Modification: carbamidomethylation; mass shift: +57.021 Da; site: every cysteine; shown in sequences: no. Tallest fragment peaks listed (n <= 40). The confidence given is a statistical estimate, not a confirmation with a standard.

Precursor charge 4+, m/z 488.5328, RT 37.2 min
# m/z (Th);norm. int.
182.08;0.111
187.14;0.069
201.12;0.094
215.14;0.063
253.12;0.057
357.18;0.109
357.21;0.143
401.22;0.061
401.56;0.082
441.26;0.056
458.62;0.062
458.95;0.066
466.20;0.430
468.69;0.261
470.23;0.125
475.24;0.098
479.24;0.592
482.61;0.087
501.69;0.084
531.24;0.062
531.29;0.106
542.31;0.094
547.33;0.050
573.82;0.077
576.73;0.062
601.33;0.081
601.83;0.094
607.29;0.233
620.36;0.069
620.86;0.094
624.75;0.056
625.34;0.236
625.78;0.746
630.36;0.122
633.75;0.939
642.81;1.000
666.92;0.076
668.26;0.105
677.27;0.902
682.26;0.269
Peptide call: RQAKDLGVPKDIVERNL [fairly confident, 90%]
Modified residues: none
Molecular formula: C84H147N27O26
Calculated mass: 1950.1011 Da
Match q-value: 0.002
Source protein: Transcriptional regulatory protein (CHLRE_02g097550v5, A0A2K3E242)
Species: Chlamydomonas reinhardtii
Precursor neutral mass: 1950.102 Da
Order taken from the database: R1-L6, G7-V8, P9-K10, D11-I12, E14-L17
Peak assignments: b12+++ at 441.26, y4 at 531.29, y9++ at 542.31, b10++ at 547.33, y11++ at 620.36, y11++ iso1 at 620.86, y5 at 630.36

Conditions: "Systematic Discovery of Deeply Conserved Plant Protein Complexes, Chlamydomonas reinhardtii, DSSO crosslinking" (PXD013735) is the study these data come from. Source species: Chlamydomonas reinhardtii. The sample: run type: fraction series; strain: UTEX 90; material: whole-cell native extract; treatment: DSSO crosslinking (0.5 mM, 1 hour); extract: size exclusion chromatography fraction of native extract; fraction: SEC fraction 13. The peptides come from proteins digested with chymotrypsin. Run on Orbitrap Fusion Lumos, fragmented with CID.